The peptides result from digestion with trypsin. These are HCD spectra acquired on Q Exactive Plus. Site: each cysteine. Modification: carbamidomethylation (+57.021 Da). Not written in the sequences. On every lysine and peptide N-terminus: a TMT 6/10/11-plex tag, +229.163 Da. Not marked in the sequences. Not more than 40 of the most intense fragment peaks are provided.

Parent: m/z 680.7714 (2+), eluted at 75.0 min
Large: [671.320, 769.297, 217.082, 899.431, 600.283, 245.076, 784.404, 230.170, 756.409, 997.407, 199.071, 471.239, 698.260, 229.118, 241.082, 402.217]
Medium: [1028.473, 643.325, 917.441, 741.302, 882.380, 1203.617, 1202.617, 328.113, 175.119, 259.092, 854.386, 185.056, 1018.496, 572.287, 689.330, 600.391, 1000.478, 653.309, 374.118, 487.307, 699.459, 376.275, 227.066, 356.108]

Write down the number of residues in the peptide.
Number of residues: 10.

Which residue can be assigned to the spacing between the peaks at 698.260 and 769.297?
Gap of 71.037 observed, consistent with residue mass 71.037 for alanine (A).

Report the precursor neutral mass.
1359.528 Da = 2 × (m/z − 1.00728).

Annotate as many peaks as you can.
217.082 [y2-H2O+], 227.066 [internal-DE-H2O], 229.118 [internal-LD], 230.170 [intact tag], 241.082 [internal-EE-H2O], 245.076 [internal-DE], 259.092 [internal-EE], 356.108 [internal-DEE-H2O], 374.118 [internal-DEE], 402.217 [b2+], 471.239 [b3-H3PO4+], 600.283 [b4-H3PO4+], 671.320 [b5-H3PO4+], 698.260 [b4+], 741.302 [a5+], 769.297 [b5+], 784.404 [b6-H3PO4+], 854.386 [a6+], 882.380 [b6+], 899.431 [b7-H3PO4+], 997.407 [b7+], 1028.473 [b8-H3PO4+]

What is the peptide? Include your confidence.
  GDS(ph)EALDEES	0.99

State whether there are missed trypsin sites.
No.

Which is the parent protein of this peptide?
Hepatoma-derived growth factor-related protein 2 (HDGFL2, Q7Z4V5), residues 662 to 671.

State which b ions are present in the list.
b2, b4, b5, b6 and b7.